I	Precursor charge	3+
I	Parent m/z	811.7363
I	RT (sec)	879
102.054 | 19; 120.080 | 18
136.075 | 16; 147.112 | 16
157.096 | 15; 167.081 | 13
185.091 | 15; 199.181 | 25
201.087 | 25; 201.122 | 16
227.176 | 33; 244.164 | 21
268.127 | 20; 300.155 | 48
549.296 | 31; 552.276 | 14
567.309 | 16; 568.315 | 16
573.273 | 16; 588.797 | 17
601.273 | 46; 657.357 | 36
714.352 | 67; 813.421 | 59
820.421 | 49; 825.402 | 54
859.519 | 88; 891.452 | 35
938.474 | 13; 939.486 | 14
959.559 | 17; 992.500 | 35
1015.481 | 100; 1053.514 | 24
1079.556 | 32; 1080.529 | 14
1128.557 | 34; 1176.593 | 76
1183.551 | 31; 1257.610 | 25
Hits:
1. STFQHLVSDLEPSTAYSFYIK, probability 99%
Molecular formula: C113H165N25O35 | Theoretical neutral mass: 2432.1900 Da | Precursor error: -1.2 ppm | Intensity explained: 59% | Backbone bonds with an ion: 12 of 20 | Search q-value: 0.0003 | Neutral mass: 2432.187 Da
Explained peaks:
y1	147.112
y5	657.357
y6	820.421
y7	891.452
y8	992.500
y9	1079.556
y10	1176.593
y10^2	588.797
b5	601.273
b6	714.352
b7	813.421
b9	1015.481
b10	1128.557
b11	1257.610
a5	573.273
int. PS-CO	157.096
int. PS-H2O	167.081
int. PS	185.091
immonium E	102.054
immonium F	120.080
immonium Y	136.075

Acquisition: Digestion of the proteins employed trypsin. MS/MS acquired on Orbitrap Fusion Lumos.